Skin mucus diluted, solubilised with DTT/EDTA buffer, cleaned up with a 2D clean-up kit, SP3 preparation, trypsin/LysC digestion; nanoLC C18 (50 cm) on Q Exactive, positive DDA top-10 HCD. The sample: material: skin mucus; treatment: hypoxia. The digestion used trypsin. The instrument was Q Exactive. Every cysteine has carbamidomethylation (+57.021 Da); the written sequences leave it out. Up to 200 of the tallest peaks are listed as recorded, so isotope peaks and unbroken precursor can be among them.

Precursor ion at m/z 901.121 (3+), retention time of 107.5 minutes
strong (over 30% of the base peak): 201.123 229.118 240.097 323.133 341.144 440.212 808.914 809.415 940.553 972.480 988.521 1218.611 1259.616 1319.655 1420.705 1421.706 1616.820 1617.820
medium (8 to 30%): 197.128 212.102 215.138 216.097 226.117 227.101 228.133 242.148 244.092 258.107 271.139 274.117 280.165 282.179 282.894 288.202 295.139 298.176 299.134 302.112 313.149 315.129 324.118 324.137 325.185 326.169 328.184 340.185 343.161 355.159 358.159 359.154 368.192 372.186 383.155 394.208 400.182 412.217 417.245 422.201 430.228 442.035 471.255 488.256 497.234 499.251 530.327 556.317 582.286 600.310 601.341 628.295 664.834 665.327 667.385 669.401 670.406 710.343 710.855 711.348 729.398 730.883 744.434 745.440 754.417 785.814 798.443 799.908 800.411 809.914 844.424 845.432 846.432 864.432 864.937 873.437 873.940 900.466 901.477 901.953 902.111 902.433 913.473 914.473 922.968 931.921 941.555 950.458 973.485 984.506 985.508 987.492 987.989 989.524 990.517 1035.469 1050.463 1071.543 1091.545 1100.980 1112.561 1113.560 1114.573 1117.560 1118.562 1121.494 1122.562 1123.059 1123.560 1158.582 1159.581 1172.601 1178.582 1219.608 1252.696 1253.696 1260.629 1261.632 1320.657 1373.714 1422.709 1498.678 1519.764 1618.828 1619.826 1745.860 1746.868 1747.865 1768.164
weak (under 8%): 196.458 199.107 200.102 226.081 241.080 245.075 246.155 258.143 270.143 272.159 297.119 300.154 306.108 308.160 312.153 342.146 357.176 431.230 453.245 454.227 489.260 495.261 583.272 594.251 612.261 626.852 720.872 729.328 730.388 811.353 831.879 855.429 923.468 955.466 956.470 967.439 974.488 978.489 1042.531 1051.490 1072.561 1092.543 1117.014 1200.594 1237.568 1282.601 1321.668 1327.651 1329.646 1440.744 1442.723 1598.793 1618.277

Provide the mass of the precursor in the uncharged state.
2700.341 Da. Working: subtract the proton mass 1.00728 from the m/z, then multiply by 3.

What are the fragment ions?
240.097	b2-H2O
241.080	b2-NH3
258.107	b2
258.143	TVG internal
271.139	VGN internal
280.165	PVT-H2O internal
288.202	y2
298.176	PVT internal
308.160	VEP-H2O internal
326.169	VEP internal
328.184	VEV internal
341.144	b3-H2O
342.146	b3-H2O isotope
343.161	NVE internal
358.159	EVE internal
359.154	b3
372.186	TVGN internal
400.182	GNVE internal
417.245	y3
440.212	b4-H2O
497.234	b5-H2O
530.327	y4
612.261	b6-NH3
667.385	y5
710.343	b7-H2O
710.855	y12^2+
711.348	b7-H2O isotope
754.417	y6
799.908	y14-H2O^2+
800.411	y14-H2O^2+ isotope
808.914	y14^2+
809.415	y14^2+ isotope
809.914	y14^2+ 2nd isotope
864.432	y15-H2O^2+
864.937	y15-H2O^2+ isotope
873.437	y15^2+
873.940	y15^2+ isotope
922.968	y16^2+
923.468	y16^2+ isotope
978.489	y17-H2O^2+
987.492	y17^2+
987.989	y17^2+ isotope
988.521	y8
989.524	y8 isotope
1117.560	y9
1118.562	y9 isotope
1122.562	y20^2+
1123.059	y20^2+ isotope
1123.560	y20^2+ 2nd isotope
1200.594	y10-H2O
1218.611	y10
1219.608	y10 isotope
1319.655	y11
1320.657	y11 isotope
1321.668	y11 2nd isotope
1420.705	y12
1421.706	y12 isotope
1422.709	y12 2nd isotope
1519.764	y13
1616.820	y14
1617.820	y14 isotope
1618.828	y14 2nd isotope
1619.826	y14 3rd isotope
1745.860	y15
1746.868	y15 isotope
1747.865	y15 2nd isotope

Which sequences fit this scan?
EQTVGNVEVEPVTTTESFSHIEIR
Estimated confidence: strong, 90%
Competing matches: -

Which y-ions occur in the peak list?
y2, y3, y4, y5, y6, y8, y9, y10, y11, y12, y13, y14, y15, y16, y17 and y20.